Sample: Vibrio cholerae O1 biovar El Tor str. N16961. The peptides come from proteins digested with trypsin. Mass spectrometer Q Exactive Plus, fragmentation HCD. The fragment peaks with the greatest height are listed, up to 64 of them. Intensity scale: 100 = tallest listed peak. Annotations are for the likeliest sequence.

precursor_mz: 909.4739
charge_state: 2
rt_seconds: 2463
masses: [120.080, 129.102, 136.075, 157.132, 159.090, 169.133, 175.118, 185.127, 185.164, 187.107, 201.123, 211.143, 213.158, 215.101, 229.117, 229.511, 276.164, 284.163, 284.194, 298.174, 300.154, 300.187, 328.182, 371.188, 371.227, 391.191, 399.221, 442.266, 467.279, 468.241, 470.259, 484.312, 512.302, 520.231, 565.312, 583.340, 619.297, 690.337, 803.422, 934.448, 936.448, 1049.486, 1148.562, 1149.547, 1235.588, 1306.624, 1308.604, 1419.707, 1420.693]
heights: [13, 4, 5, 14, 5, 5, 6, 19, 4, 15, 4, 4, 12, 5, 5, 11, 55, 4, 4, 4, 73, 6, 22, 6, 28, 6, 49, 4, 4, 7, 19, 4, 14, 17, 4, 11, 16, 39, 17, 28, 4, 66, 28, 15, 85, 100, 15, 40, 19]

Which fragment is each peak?
ion	m/z
y1 +R	175.118
y2 +T	276.164
y3 +D	391.191
y4 +E	520.231
y5 +V	619.297
y6 +A	690.337
y7 +I	803.422
y8 +M	934.448
y9 +D	1049.486
y10 +V	1148.562
y11 +S	1235.588
y12 +A	1306.624
y13 +L	1419.707
b2 +AL	185.127
b3 +D	300.154
b4 +V	399.221
b5 +L	512.302
b6 +A	583.340
a2	157.132
a4	371.227
a5	484.312
int VL-CO	185.164
int SV	187.107
int LD-CO	201.123
int VL	213.158
int DV	215.101
int LD	229.117
int VLA	284.194
int LDV	328.182

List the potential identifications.
ALDVLASVDMIAVEDTR
P(correct): 99%

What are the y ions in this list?
y1, y2, y3, y4, y5, y6, y7, y8, y9, y10, y11, y12 and y13.

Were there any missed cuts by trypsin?
Missed cleavages: none.

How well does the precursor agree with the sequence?
From the calculated m/z, 909.4693, an error of +5.0 ppm follows.